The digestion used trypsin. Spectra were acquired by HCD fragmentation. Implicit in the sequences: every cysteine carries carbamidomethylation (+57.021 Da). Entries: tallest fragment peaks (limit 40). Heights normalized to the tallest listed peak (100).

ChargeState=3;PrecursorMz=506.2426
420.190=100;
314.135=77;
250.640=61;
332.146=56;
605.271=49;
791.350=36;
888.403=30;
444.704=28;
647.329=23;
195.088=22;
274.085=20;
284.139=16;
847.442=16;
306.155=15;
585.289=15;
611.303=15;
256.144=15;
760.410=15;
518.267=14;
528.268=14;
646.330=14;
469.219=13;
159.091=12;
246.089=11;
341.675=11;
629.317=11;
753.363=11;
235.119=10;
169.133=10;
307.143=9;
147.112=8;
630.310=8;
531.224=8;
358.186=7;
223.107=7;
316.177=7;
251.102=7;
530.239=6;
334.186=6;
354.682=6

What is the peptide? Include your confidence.
#1 GHHPVTPWGQP(+15.99)CK, probability 90%

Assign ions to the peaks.
y3 at 420.190, b3-18 at 314.135, b3 at 332.146, y5 at 605.271, y6 at 791.350, y7 at 888.403, y7^2+ at 444.704, b2 at 195.088, int(P(+15.99)C) at 274.085, int(PW) at 284.139, b6-18^2+ at 306.155, b6-18 at 611.303, int(PW-28) at 256.144, b5 at 528.268, int(PWGQ) at 469.219, imm W at 159.091, int(P(+15.99)C-28) at 246.089, b6 at 629.317, int(HP) at 235.119, y2 at 307.143, y1 at 147.112, y4-17 at 531.224, y4-18 at 530.239, int(HPV) at 334.186, b7-18^2+ at 354.682

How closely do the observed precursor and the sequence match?
Calc. m/z 506.2420, error +1.2 ppm.